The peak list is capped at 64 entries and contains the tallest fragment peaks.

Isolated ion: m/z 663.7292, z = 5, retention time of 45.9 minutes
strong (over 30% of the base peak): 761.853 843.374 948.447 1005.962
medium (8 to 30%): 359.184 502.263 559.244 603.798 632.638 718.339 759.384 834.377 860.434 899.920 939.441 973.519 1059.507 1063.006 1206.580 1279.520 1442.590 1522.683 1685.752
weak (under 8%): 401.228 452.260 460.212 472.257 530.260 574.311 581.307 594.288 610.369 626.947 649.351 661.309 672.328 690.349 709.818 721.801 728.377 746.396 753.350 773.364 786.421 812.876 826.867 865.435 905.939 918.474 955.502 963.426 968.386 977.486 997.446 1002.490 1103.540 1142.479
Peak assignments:
452.260: y4
581.307: y5 +E
865.435: y7 +FH
1002.490: y8 +H
1059.507: y9 +G
530.260: y9^2
1206.580: y10 +F
603.798: y10^2
661.309: y11^2 +D
718.339: y12^2 +N
1522.683: y13 +S
761.853: y13^2
1685.752: y14 +Y
843.374: y14^2
899.920: y15^2 +I
948.447: y16^2 +P
632.638: y16^3
1005.962: y17^2 +D
502.263: b4
746.396: b6 +PF
860.434: b7 +N
973.519: b8 +L
709.818: y12-NH3^2
834.377: y14-H2O^2
939.441: y16-H2O^2
997.446: y17-NH3^2
728.377: b6-H2O
955.502: b8-H2O
1103.540: b9-NH3
472.257: int PFNL
Possible peptides: {"TLWTPFNLFAIDPIYSNDFGHFHEAHPK": "firm, 99%"}
Chemical formula: C159H216N38O41
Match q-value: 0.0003
Neutral mass: 3313.610 Da
Order not fixed by the main ion series: T1-T4, P5-F6, F9-I11, F22-H23, A25-K28

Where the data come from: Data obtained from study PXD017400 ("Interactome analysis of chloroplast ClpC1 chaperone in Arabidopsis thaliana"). Organism: Arabidopsis thaliana. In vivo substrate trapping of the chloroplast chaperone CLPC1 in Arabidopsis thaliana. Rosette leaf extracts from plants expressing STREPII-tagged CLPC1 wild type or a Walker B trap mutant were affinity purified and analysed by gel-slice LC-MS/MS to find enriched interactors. Sample details: material: rosette leaf, StrepTactin affinity eluate. Proteins were cut into peptides with trypsin. Instrument: Q Exactive.